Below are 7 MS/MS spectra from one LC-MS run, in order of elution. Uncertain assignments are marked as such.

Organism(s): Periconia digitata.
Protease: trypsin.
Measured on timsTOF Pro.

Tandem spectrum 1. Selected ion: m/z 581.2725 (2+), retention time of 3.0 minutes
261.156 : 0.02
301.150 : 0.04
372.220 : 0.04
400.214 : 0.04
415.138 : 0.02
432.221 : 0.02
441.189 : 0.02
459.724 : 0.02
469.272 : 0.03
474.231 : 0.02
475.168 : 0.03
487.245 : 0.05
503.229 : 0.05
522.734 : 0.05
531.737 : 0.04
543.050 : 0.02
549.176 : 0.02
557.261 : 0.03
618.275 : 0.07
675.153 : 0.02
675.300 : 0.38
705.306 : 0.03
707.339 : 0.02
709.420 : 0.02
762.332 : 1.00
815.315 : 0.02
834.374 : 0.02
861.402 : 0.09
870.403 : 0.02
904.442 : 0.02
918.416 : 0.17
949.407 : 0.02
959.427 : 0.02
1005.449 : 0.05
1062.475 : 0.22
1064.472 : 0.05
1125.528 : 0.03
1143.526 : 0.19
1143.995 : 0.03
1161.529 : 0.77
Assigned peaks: no assignments
Interpretation: no peptide assigned
Observed mass: 1160.530 Da

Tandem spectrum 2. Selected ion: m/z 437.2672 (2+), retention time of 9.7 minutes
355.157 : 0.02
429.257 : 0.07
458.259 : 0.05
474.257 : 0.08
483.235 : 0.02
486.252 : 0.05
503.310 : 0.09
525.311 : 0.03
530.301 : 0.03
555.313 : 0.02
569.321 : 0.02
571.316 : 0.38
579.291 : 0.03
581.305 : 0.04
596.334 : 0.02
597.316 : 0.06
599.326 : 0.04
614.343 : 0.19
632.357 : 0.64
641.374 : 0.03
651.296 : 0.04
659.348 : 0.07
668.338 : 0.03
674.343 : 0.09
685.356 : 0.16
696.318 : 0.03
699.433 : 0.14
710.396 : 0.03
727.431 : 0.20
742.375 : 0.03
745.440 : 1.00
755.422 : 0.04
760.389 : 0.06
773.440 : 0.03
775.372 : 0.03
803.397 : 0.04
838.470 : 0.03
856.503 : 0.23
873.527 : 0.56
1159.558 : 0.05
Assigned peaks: 503.310 y5, 632.357 y6, 745.440 y7, 458.259 b4, 614.343 b6, 727.431 b7, 596.334 b6-18, 597.316 b6-17, 710.396 b7-17, 699.433 a7
Interpretation: KLESVGIK
How sure: highly likely, 95%
Modifications: none
Molecular formula: C39H72N10O12
Error: -15.2 ppm
From protein: Elongation factor 3 (PDIGIT_LOCUS7130, A0A9W4UFS0)
Taxon: Periconia digitata
Observed mass: 872.520 Da

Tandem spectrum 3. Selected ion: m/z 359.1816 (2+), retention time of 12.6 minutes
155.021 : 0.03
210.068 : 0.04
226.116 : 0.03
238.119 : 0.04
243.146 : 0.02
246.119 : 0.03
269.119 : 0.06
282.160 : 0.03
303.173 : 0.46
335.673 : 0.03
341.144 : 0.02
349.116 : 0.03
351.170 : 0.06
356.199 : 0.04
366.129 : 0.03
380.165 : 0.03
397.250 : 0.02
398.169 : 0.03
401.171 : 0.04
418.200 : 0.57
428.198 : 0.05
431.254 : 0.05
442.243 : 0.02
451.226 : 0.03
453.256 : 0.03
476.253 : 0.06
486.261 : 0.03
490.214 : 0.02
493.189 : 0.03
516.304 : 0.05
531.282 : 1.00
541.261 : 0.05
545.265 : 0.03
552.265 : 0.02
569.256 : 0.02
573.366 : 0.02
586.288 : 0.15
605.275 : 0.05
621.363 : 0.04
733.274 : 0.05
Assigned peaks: no assignments
Interpretation: not identified
Observed mass: 716.349 Da

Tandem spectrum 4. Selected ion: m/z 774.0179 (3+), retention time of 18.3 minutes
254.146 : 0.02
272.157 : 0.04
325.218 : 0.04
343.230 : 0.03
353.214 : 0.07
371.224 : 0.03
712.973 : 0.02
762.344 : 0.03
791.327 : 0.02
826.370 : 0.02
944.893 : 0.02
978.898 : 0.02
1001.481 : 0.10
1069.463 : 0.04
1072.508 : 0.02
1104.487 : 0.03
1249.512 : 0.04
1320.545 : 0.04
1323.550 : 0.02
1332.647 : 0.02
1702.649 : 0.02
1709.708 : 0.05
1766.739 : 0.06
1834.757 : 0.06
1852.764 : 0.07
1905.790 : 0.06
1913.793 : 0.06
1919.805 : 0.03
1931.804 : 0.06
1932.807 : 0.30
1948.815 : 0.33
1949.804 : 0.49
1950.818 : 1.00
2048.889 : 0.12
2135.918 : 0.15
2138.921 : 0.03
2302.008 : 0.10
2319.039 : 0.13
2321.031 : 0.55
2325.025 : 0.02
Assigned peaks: no assignments
Interpretation: no confident match
Observed mass: 2319.032 Da

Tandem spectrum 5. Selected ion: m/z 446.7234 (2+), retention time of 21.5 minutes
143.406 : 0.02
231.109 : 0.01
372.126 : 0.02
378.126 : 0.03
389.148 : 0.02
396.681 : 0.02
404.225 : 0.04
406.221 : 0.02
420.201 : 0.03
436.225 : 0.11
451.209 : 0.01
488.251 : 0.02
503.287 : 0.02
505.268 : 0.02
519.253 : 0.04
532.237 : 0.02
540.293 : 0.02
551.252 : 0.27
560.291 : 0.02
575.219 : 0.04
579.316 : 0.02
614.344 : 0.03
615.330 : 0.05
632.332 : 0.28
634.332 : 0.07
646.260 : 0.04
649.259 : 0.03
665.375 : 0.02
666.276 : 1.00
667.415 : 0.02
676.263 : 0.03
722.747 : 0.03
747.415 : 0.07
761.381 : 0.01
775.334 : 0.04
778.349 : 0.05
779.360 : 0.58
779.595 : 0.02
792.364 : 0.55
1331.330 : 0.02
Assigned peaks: 436.225 y3, 551.252 y4, 666.276 y5, 779.360 y6, 649.259 y5-17
Interpretation: LLDDFNR
How sure: more likely than not, 75%
Observed mass: 891.432 Da

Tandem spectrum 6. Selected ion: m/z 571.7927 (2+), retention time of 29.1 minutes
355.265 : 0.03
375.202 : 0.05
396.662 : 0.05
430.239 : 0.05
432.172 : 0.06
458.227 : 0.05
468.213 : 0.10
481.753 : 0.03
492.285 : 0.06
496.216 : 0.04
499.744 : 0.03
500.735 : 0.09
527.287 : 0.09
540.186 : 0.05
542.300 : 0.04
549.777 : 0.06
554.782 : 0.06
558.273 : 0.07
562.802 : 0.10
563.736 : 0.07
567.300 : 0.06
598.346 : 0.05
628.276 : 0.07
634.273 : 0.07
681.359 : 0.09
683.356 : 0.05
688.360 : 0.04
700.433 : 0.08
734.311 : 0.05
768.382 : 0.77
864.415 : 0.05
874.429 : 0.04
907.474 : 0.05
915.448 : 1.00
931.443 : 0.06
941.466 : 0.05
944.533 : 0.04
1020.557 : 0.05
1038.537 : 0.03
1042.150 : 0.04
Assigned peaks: 567.300 y5, 681.359 y6, 768.382 y7, 915.448 y8, 458.227 y8(2+), 375.202 b3, 496.216 internal FSNF
Interpretation: NIFSNFTATK
How sure: about even, 50%
Observed mass: 1141.571 Da

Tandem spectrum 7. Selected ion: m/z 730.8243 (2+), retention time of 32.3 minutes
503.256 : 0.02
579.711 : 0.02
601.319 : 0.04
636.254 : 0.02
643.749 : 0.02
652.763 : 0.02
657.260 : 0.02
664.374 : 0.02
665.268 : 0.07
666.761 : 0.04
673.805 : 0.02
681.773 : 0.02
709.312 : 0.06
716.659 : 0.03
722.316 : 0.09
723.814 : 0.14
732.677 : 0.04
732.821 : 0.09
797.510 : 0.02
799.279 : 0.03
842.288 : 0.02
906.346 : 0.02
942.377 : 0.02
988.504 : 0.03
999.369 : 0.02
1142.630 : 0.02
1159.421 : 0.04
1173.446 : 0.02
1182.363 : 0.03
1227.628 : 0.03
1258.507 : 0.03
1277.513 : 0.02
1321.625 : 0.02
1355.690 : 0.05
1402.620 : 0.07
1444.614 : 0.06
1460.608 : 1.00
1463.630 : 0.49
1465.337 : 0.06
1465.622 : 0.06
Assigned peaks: no assignments
Interpretation: unassigned
Observed mass: 1459.634 Da